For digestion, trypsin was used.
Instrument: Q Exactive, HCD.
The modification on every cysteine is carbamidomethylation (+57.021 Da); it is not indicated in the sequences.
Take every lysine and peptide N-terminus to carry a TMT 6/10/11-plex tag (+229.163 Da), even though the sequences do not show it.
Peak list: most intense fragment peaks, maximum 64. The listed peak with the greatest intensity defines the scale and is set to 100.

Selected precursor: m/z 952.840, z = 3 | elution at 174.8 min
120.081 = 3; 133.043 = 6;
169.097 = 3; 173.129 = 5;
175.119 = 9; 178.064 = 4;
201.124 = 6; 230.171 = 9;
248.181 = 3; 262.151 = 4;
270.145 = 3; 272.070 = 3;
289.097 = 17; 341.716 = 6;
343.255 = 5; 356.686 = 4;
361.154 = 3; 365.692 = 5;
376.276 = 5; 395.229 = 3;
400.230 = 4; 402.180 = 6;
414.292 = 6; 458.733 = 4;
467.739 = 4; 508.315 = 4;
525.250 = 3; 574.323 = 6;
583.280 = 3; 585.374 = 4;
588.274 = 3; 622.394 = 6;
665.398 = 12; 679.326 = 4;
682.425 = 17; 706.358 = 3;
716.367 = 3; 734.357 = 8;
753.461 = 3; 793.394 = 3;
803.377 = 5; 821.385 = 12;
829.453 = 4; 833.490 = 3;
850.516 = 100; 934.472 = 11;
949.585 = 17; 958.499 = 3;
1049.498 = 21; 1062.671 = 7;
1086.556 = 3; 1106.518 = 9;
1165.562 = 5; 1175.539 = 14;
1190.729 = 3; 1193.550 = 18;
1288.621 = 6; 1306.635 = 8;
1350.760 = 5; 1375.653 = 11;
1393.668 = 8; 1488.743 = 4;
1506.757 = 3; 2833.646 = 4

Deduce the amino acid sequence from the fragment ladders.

The precursor's neutral mass is 2855.498 Da, given m/z 952.840 and charge 3+.

Series: y; read from: C-terminus; start: water plus a proton (19.018):
y1 175.119: +156.101 = R
y(n) 585.374: +410.255 = a stretch that the mass alone does not identify
y(n) 682.425: +97.051 = P
y(n) 753.461: +71.036 = A
y(n) 850.516: +97.055 = P
y(n) 949.585: +99.069 = V
y(n) 1062.671: +113.086 = L/I
y(n) 1190.729: +128.058 = Q
y(n) 1350.760: +160.031 = C(+57.02)
MH+ exceeds the last y ion by 1505.75, corresponding to a stretch that the mass alone does not identify

b ions, from the N-terminus, starting at a proton (1.007):
b1 343.255: +342.248 = L/I with the terminal +229.16
b2 414.292: +71.037 = A
b3 574.323: +160.031 = C(+57.02)
b4 734.357: +160.034 = C(+57.02)
b5 821.385: +87.028 = S
b6 934.472: +113.087 = L/I
b7 1049.498: +115.026 = D
b8 1106.518: +57.020 = G
b9 1193.550: +87.032 = S
b10 1306.635: +113.085 = L/I
b11 1393.668: +87.033 = S
b12 1506.757: +113.089 = L/I

Combined: LACCSLDGSLSLCQLVPAP[410.255 Da]R. These steps give only the mass of each gap. Each L may be isoleucine.

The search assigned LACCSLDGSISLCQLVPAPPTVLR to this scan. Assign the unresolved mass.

PTVL accounts for the 410.255 gap (calc. 410.253).
Peptide mass: 2855.491 Da (calculated).

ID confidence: confident, 99%
Annotation:
ion	m/z
y(8)	850.52
b(7)	1049.50
b(9)	1193.55
int(CQ)	289.10
y(6)	682.43
y(9)	949.59
b(9)-H2O	1175.54
b(5)	821.39
y(6)-NH3	665.40
b(6)	934.47
b(11)-H2O	1375.65
y(1)	175.12
cleaved tag	230.17
b(8)	1106.52
b(11)	1393.67
b(10)	1306.64
b(4)	734.36
y(10)	1062.67
b(10)-H2O	1288.62
y(6)++	341.72
int(LCQ)	402.18
immonium C(cam)	133.04
b(2)	414.29
int(SL)	201.12
b(3)	574.32
int(SL-CO)	173.13
b(5)-H2O	803.38
y(12)	1350.76
b(1)	343.26
a(9)	1165.56
int(PPTVL)	508.32
y(5)	585.37
b(12)-H2O	1488.74
int(PA)	169.10
b(12)	1506.76
int(CSL)	361.15
y(8)-NH3	833.49
int(PPTV)	395.23
y(11)	1190.73
y(7)	753.46
a(5)	793.39
a(4)	706.36
Probably mixed in: EVEELEQLTQQLM[+15.9949]QDMEHPQR (3+), giving y(3) 400.23, b(4) 716.37, b(5) 829.45, b(6) 958.50, b(7) 1086.56